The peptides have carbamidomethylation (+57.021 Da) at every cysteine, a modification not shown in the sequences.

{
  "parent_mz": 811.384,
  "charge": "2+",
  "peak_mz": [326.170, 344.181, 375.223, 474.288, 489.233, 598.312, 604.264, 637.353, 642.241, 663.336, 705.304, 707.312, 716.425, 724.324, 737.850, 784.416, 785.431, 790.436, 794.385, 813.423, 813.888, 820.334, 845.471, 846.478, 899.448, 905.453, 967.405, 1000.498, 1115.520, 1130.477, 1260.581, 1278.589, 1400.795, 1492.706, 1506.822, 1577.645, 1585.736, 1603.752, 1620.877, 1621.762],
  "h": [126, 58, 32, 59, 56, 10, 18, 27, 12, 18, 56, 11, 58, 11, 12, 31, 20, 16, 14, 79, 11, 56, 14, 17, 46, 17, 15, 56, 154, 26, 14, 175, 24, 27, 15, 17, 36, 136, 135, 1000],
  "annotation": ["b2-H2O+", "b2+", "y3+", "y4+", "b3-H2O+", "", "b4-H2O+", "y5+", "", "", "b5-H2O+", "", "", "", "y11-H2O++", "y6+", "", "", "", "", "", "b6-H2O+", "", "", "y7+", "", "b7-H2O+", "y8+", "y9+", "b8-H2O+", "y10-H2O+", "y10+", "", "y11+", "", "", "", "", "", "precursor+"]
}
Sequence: EK(+86.04)YDTDFYVLDK
Confidence: 90%
Chemical formula: C75H108N14O26
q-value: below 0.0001
Protein: Aspartate--tRNA ligase, cytoplasmic (Dars1, Q922B2)
Protein positions: 382-393
Taxon: Mus musculus
Observed mass: 1620.753 Da

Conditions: Sample organism: Mus musculus. Experimental condition: material: kidney. Digest: trypsin. MS/MS acquired on timsTOF Pro. Peaks come from MaxQuant's processed lists, in which most multiply charged fragments are given as 1+.